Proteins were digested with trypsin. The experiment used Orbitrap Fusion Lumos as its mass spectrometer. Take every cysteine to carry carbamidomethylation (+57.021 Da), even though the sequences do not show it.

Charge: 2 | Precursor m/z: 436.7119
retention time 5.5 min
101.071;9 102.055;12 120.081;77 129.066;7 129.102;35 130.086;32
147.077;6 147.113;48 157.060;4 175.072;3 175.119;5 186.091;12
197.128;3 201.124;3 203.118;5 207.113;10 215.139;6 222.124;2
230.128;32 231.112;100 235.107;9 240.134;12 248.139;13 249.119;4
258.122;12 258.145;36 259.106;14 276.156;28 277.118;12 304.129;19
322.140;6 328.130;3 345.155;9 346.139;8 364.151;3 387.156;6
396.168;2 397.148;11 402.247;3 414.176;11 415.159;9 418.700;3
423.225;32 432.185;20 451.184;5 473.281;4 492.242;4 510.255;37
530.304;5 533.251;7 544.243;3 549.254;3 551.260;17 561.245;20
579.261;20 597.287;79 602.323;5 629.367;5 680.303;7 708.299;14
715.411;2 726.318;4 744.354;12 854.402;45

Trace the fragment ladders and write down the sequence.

The neutral mass calculated from the precursor m/z 436.7119 and charge 2+ is 871.409 Da.

From a start of water plus a proton (19.018), the y ions read from the C-terminal end:
y1 147.113: +128.095 = K
y2 276.156: +129.043 = E
y3 423.225: +147.069 = F
y4 510.255: +87.030 = S
y5 597.287: +87.032 = S
y6 744.354: +147.067 = F
Final y -> MH+: 128.06 = Q

The matched sequence, QFSSFEK, has a theoretical mass of 871.408 Da.

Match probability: 99%
Interpreted peaks:
* 147.113 = y1
* 276.156 = y2
* 423.225 = y3
* 510.255 = y4
* 597.287 = y5
* 744.354 = y6
* 129.102 = y1-H2O
* 130.086 = y1-NH3
* 258.145 = y2-H2O
* 492.242 = y4-H2O
* 258.122 = b2-H2O
* 259.106 = b2-NH3
* 345.155 = b3-H2O
* 346.139 = b3-NH3
* 432.185 = b4-H2O
* 579.261 = b5-H2O
* 708.299 = b6-H2O
* 101.071 = a1
* 248.139 = a2
* 147.077 = SS-CO internal
* 157.060 = SS-H2O internal
* 175.072 = SS internal
* 207.113 = FS-CO internal
* 235.107 = FS internal
* 277.118 = FE internal
* 304.129 = FSS-H2O internal
* 322.140 = FSS internal
* 364.151 = SFE internal
* 451.184 = SSFE internal
* 102.055 = imm(E)
* 120.081 = imm(F)